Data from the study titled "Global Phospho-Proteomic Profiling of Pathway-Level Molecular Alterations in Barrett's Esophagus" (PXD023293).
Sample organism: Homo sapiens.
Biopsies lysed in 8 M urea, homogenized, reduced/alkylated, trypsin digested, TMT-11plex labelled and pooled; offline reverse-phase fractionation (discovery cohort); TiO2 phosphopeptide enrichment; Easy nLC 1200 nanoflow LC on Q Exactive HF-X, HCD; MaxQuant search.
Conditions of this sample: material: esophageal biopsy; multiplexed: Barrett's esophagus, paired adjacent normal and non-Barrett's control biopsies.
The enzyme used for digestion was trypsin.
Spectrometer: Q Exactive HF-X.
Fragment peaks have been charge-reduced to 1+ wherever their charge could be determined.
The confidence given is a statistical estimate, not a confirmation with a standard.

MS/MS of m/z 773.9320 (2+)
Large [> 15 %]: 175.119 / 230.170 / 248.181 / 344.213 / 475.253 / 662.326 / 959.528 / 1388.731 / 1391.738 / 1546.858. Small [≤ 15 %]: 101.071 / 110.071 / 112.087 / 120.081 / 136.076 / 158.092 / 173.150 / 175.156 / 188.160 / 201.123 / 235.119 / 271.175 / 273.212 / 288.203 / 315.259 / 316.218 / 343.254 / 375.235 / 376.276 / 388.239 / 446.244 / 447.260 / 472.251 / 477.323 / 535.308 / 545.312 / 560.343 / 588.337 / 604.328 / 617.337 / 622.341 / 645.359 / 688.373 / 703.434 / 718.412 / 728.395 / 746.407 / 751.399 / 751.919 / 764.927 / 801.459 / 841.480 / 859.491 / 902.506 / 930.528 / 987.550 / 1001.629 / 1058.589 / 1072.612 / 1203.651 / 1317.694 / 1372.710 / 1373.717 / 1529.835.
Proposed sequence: (tmt)-NMLGTLAGANSLR
Probability: 0.99
Runners-up: n/a
Elemental formula: C62[13C]4H116N19[15N]O20S | Calculated monoisotopic mass: 1545.8500 Da | Precursor error: -0.4 ppm | Backbone bonds with an ion: 12 of 12 | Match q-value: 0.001 | Organism: Homo sapiens | Observed mass: 1545.849 Da
Fragment ions:
- 112.087: imm R-NH3
- 158.092: y1-NH3
- 175.119: y1
- 230.170: whole tag
- 271.175: y2-NH3
- 288.203: y2
- 316.218: a1
- 344.213: b1
- 375.235: y3
- 447.260: a2
- 472.251: y4-NH3
- 475.253: b2
- 560.343: a3
- 588.337: b3
- 617.337: y6
- 645.359: b4
- 688.373: y7
- 718.412: a5
- 728.395: b5-H2O
- 746.407: b5
- 764.927: p-H2O 2+
- 801.459: y8
- 841.480: b6-H2O
- 859.491: b6
- 902.506: y9
- 930.528: b7
- 959.528: y10
- 987.550: b8
- 1058.589: b9
- 1072.612: y11
- 1203.651: y12
- 1546.858: p